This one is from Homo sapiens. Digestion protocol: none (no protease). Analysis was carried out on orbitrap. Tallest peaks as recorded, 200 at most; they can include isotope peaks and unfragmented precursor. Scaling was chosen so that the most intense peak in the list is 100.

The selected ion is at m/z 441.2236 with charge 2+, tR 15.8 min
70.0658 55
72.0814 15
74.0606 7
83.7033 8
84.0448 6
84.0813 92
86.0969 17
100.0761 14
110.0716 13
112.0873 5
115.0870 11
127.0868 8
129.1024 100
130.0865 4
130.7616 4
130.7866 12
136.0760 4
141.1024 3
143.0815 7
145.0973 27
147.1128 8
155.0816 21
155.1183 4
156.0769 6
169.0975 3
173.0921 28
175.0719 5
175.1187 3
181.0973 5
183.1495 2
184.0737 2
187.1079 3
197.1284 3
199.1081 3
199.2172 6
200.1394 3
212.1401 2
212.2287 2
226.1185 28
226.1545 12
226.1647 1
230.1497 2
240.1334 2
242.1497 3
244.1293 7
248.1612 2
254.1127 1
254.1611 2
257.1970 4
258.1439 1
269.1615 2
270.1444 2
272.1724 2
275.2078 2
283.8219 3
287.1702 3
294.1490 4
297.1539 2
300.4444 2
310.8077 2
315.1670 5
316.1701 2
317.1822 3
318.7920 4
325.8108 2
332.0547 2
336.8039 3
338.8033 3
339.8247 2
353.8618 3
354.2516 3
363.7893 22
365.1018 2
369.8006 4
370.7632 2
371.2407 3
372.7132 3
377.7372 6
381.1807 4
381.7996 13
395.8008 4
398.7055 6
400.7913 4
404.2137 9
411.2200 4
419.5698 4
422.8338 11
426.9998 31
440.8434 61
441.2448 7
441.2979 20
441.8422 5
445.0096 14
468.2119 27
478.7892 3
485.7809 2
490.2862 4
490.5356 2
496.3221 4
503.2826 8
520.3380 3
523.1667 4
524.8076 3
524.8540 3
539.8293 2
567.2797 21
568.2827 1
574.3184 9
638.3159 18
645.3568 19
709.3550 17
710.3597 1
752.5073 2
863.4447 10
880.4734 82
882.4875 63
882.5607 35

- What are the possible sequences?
  ATAAVSSM(ox)K
Match confidence: 99%

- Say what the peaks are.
  - 147.1128: y1
- 294.1490: y2
- 381.1807: y3
- 468.2119: y4
- 567.2797: y5
- 638.3159: y6
- 709.3550: y7
- 173.0921: b2
- 244.1293: b3
- 315.1670: b4
- 129.1024: y1-18
- 130.0865: y1-17
- 230.1497: y2-64
- 317.1822: y3-64
- 404.2137: y4-64
- 503.2826: y5-64
- 574.3184: y6-64
- 645.3568: y7-64
- 155.0816: b2-18
- 226.1185: b3-18
- 297.1539: b4-18
- 145.0973: a2
- 287.1702: a4
- 240.1334: internal-AVS-18
- 242.1497: internal-AAV
- 258.1439: internal-AVS
- 72.0814: immonium V
- 74.0606: immonium T
- 84.0813: immonium K-17
- 316.1701: b4+i
- 568.2827: y5+i
- 710.3597: y7+i